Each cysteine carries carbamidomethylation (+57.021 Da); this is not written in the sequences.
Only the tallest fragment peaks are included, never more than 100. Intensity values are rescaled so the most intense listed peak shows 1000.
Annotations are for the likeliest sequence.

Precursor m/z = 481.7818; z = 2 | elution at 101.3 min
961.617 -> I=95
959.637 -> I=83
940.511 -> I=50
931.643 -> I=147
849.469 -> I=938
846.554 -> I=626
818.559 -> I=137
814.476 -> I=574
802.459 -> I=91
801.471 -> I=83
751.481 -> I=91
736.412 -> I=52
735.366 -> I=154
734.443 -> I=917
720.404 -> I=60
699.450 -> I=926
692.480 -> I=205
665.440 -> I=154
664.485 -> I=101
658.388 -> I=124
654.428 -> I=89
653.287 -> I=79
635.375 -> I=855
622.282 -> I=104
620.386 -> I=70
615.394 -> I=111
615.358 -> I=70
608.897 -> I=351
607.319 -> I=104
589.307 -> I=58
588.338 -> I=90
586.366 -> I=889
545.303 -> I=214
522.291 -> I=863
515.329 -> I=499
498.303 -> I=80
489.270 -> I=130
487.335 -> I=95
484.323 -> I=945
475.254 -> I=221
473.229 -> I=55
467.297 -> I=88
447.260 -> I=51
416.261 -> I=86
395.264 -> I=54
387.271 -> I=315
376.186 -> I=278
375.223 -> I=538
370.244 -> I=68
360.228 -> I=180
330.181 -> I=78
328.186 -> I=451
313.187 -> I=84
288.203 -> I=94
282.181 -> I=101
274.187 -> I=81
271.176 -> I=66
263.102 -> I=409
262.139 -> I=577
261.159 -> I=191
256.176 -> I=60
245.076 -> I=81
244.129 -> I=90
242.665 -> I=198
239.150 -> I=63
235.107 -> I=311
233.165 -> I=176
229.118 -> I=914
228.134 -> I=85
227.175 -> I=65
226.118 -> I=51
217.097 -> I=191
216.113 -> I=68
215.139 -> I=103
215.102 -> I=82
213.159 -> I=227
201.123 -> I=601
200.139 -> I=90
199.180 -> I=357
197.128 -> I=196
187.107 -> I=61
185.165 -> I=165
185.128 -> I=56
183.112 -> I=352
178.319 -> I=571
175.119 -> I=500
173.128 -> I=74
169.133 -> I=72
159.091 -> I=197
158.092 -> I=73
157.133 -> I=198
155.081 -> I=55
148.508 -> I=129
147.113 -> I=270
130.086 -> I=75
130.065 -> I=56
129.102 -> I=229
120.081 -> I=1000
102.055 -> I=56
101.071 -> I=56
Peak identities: 120.081 = imm F, 129.102 = y1-H2O, 130.086 = y1-NH3, 147.113 = y1, 201.123 = a2, 229.118 = b2, 244.129 = y2-H2O, 262.139 = y2, 328.186 = b3, 360.228 = VLF internal, 375.223 = y3, 475.254 = DVLF internal, 489.270 = LFLD internal, 522.291 = y4, 588.338 = b5, 635.375 = y5, 734.443 = y6, 849.469 = y7
Candidates:
#1 LDVLFLDK	very high
Calculated monoisotopic mass: 961.5484 Da | Mass error: +0.6 ppm | Precursor neutral mass: 961.549 Da
Looks chimeric with: FDLAQLVR [z=2] - 175.119 = y1, 263.102 = b2, 274.187 = y2, 376.186 = b3, 387.271 = y3, 515.329 = y4, 586.366 = y5, 699.450 = y6, 814.476 = y7

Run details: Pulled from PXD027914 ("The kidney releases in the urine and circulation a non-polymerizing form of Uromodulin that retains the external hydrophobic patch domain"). Conditions of this sample: organism: Homo sapiens; method: Orbitrap Fusion Lumos, trypsin digest, EThcD. Proteins were cut into peptides with trypsin. Fragmentation mode: HCD.